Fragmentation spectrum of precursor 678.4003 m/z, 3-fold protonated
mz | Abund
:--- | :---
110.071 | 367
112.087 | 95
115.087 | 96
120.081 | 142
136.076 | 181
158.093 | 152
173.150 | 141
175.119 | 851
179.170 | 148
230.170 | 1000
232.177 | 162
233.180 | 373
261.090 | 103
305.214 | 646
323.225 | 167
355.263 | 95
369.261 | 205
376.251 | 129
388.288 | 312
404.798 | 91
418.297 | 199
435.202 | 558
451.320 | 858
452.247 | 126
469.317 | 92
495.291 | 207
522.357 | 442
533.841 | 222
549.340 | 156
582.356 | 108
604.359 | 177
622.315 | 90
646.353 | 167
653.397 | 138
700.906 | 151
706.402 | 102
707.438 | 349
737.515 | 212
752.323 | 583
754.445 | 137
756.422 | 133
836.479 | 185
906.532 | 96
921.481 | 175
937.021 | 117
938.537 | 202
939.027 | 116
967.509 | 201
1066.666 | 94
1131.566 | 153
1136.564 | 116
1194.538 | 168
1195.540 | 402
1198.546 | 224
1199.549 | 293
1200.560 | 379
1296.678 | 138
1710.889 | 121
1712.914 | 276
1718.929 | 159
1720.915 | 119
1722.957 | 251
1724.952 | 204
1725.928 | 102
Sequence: [+304.2071]-K[+304.2071]VTEMEGQAK[+304.2071] 99%
Calculated mass: 2032.1808 Da | Precursor error: -0.9 ppm | Explained intensity: 24% | Bond coverage: 7 of 9 | Protein match: Uveal autoantigen with coiled-coil domains and ankyrin repeats (UACA, Q9BZF9) | Residues: 608-617 | Organism: Homo sapiens | Precursor neutral mass: 2032.179 Da
Explained peaks:
451.320: y1 +K[+304.2071]
522.357: y2 +A
707.438: y4 +GQ
836.479: y5 +E
1296.678: y9
737.515: b1 +[+304.2071]-K[+304.2071]
369.261: b1(2+)
469.317: b3(2+) +VT
1066.666: b4 +E
533.841: b4(2+)
756.422: b8(2+)
305.214: intact tag

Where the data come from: Organism(s): Homo sapiens. Experimental condition: strain: LNCaP; material: nuclear lysate. The enzyme used for digestion was trypsin. For these measurements the instrument was Orbitrap Exploris 480 and fragmentation was done by HCD.